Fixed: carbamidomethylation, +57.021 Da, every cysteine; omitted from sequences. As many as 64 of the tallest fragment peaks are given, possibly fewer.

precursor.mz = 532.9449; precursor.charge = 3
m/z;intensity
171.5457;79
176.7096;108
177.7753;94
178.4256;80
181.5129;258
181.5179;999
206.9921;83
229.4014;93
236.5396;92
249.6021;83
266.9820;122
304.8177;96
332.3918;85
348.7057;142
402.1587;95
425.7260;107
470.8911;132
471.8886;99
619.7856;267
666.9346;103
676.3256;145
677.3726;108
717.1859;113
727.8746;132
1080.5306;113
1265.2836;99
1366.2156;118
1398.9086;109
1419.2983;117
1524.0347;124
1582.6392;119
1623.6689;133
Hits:
1) AAEKEAETAHAELVK, strong, 90%
Modifications: none | Molecular formula: C68H113N19O25 | Monoisotopic mass: 1595.8155 Da | Bonds covered: 4 of 14 | Observed mass: 1595.813 Da | Order taken from the database: E3-A9, H10-E12, V14-K15
Fragment matches: 348.71 is y6(2+); 619.79 is b12(2+); 676.33 is b13(2+); 727.87 is y13(2+)

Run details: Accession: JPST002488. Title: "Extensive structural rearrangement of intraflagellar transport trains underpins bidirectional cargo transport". Sampled organism(s): Chlamydomonas reinhardtii. Cleavage enzyme: trypsin. Source instrument: Orbitrap Eclipse.